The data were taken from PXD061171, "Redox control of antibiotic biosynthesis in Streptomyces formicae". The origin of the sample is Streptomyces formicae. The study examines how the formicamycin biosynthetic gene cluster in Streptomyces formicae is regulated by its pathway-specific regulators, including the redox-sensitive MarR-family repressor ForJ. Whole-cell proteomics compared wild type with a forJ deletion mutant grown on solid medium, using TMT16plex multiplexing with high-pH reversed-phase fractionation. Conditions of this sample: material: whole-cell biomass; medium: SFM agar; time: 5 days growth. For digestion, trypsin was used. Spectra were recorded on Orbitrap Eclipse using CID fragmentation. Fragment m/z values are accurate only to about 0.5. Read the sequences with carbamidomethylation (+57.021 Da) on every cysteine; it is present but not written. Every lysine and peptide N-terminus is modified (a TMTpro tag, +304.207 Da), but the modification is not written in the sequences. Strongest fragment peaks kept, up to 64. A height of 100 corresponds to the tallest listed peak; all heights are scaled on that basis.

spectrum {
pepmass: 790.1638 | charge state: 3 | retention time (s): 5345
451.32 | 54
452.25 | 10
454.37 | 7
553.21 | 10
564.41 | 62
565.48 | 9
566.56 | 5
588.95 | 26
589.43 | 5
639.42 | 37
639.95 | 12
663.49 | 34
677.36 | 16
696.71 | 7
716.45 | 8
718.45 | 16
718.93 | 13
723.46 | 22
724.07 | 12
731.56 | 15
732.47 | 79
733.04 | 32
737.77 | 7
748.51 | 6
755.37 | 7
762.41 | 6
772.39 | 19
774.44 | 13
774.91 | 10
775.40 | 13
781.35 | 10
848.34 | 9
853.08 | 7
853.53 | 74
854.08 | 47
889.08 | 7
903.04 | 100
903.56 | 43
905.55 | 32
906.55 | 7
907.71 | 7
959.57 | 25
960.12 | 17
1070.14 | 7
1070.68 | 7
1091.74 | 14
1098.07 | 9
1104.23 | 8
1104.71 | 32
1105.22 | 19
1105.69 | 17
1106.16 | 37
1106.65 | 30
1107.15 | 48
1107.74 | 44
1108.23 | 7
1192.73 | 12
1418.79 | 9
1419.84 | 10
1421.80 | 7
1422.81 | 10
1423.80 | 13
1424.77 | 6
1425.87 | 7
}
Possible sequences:
1. GKLPTATWIEVIK - very high
Modifications: only the fixed ones; Elemental formula: C93[13C]21H189N19[15N]6O27; Theoretical neutral mass: 2367.4711 Da; Error: -0.7 ppm; Matched intensity: 48%; Source protein: FO synthase (KY5_3501c, A0A291Q9Z5); Protein positions: 674-686; Organism: Streptomyces formicae; Precursor neutral mass: 2367.470 Da; Residues the ladder does not order: G1-L3, P4-A6, I9-E10
Peak identities: y1 at 451.32 | y1 13C at 452.25 | b3^2 at 454.37 | y2 at 564.41 | y2 13C at 565.48 | b6^2 at 588.95 | b7^2 at 639.42 | y3 at 663.49 | y10^2 at 731.56 | b8^2 at 732.47 | y4-H2O at 774.44 | y4-NH3 at 775.40 | b10^2 at 853.53 | b11^2 at 903.04 | y5 at 905.55 | y5 13C at 906.55 | b3 at 907.71 | b12^2 at 959.57 | y6 at 1091.74 | y7 at 1192.73